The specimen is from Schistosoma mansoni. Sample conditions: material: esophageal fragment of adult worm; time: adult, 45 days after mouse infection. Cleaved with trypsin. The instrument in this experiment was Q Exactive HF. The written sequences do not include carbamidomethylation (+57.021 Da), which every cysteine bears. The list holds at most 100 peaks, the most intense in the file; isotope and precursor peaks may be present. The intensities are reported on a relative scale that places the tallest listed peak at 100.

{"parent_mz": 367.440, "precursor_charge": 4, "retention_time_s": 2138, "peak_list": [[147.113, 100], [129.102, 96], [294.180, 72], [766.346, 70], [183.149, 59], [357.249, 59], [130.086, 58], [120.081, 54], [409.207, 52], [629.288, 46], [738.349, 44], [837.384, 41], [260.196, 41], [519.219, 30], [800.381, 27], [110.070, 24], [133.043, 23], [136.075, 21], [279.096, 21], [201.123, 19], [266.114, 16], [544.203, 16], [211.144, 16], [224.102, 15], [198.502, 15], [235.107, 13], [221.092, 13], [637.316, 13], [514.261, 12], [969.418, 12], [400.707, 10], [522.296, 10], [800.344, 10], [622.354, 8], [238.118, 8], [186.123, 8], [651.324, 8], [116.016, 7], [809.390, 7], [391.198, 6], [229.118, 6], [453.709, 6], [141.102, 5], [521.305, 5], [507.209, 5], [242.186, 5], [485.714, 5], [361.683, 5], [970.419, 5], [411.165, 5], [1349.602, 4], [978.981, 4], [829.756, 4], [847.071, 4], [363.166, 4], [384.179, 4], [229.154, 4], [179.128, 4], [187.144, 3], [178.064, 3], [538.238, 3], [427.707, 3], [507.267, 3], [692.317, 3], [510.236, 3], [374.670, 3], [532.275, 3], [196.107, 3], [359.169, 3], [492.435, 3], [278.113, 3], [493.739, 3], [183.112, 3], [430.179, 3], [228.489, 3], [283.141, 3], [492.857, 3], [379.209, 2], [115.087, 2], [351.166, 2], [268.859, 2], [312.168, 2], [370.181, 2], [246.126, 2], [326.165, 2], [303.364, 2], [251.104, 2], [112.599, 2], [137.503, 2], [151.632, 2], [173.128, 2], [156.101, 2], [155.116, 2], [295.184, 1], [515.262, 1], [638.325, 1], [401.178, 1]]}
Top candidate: DLREDHACIPLK
Estimated confidence: very high
Other possibilities: nothing close
Formula: C62H103N19O20S | Share of listed intensity explained: 49% | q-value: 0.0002 | Protein: Tr-type G domain-containing protein (A0A5K4F8X9) | Measured neutral mass: 1465.731 Da | Residues whose order the peaks leave open: D1-L2, R3-E4, C8-I9
Assigned peaks:
147.113 y1
129.102 y1-H2O
766.346 b6
357.249 y3
130.086 y1-NH3
629.288 b5
738.349 a6
837.384 b7
260.196 y2
110.070 immonium H
133.043 immonium C(cam)
201.123 a2
514.261 b4
809.390 a7
229.118 b2
242.186 y2-H2O
179.128 y3^2+
538.238 int(REDH)
374.670 b6-H2O^2+
515.262 b4 iso1
401.178 int(RED)